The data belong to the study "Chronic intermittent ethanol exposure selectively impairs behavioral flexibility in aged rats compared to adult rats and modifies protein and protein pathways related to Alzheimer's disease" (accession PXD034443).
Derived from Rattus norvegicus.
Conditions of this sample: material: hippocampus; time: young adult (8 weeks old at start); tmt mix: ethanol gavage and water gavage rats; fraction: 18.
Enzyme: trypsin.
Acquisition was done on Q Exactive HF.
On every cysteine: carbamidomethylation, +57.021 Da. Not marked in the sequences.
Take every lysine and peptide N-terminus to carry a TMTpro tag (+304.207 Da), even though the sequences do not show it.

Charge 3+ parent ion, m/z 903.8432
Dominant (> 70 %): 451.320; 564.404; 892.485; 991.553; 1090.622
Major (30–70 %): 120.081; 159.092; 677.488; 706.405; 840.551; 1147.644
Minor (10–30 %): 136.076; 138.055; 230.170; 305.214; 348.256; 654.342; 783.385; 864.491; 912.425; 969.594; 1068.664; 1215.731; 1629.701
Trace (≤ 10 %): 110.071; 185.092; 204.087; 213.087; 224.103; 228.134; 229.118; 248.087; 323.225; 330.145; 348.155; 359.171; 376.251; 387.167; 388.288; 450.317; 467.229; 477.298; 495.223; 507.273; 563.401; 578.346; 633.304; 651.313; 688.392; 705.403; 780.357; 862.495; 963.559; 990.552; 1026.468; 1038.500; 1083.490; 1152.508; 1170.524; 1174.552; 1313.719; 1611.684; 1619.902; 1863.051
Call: ATTQWVVGPSYFVEYLIK
Assignment confidence: almost certain
Calculated monoisotopic mass: 2708.5075 Da
Mass error: +0.1 ppm
Cleavages seen: 15 of 17
From protein: Fetuin-B (Fetub, Q9QX79)
Position in protein: 196-213
Protein's organism: Rattus norvegicus
Peak labels:
120.081: imm F
136.076: imm Y
159.092: imm W
185.092: internal-PS
229.118: internal-VE
305.214: intact tag
330.145: internal-PSY-H2O
348.155: internal-PSY
348.256: a1
376.251: b1
451.320: y1
477.298: b2
495.223: internal-PSYF
564.404: y2
578.346: b3
677.488: y3
688.392: b4-H2O
706.405: b4
840.551: y4
864.491: a5
892.485: b5
963.559: a6
969.594: y5
991.553: b6
1068.664: y6
1090.622: b7
1147.644: b8
1215.731: y7
1313.719: b10-H2O
1619.902: y11